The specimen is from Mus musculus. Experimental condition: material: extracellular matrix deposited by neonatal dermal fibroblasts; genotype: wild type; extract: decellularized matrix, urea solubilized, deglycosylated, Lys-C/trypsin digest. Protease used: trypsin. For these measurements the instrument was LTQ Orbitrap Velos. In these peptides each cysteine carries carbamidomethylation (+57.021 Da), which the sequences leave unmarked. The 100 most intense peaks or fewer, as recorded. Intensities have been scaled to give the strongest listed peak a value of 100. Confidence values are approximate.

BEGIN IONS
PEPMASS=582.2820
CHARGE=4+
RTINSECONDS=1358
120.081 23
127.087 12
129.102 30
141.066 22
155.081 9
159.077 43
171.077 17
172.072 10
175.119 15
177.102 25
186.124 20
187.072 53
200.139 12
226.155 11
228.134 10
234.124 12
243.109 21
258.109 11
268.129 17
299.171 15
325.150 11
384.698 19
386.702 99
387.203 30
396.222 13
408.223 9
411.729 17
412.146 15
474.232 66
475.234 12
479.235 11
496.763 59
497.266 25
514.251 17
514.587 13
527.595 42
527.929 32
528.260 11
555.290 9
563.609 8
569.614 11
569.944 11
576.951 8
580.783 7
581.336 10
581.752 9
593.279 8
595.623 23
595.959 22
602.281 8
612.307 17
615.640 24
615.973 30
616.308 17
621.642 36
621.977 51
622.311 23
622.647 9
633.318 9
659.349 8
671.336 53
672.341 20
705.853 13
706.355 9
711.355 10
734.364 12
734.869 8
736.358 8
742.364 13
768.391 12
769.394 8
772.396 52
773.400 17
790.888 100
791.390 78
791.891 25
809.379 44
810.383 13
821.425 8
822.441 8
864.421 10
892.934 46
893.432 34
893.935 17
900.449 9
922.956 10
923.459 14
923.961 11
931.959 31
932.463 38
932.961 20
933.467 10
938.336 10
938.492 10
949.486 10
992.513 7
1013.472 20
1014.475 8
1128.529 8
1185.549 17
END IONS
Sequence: GEAGNIGFP[Oxidation]GPKGPSGDP[Oxidation]GKP[Oxidation]GER
Confidence: leaning
Peak annotations:
175.12: y1
474.23: y4
659.35: y6
772.40: y7
386.70: y7 2+
1128.53: y11
1185.55: y12
593.28: y12 2+
705.85: y14 2+
734.36: y15 2+
790.89: y16 2+
527.60: y16 3+
864.42: y17 2+
892.93: y18 2+
595.62: y18 3+
633.32: y19 3+
671.34: y20 3+
187.07: b2
258.11: b3
1013.47: b11
412.15: b5-NH3
159.08: a2
127.09: internal GP-CO
155.08: internal GP
171.08: internal P[Oxidation]G
172.07: internal GN
186.12: internal KG
200.14: internal NI-CO
226.16: internal PK
228.13: internal NI
243.11: internal AGN
268.13: internal P[Oxidation]GP
299.17: internal P[Oxidation]GK
396.22: internal P[Oxidation]GPK
120.08: F immonium
387.20: y7 2+ M+1
475.23: y4 M+1
527.93: y16 3+ M+1
528.26: y16 3+ M+2
595.96: y18 3+ M+1
706.36: y14 2+ M+1
734.87: y15 2+ M+1
773.40: y7 M+1
791.39: y16 2+ M+1
791.89: y16 2+ M+2
893.43: y18 2+ M+1
893.94: y18 2+ M+2
1014.48: b11 M+1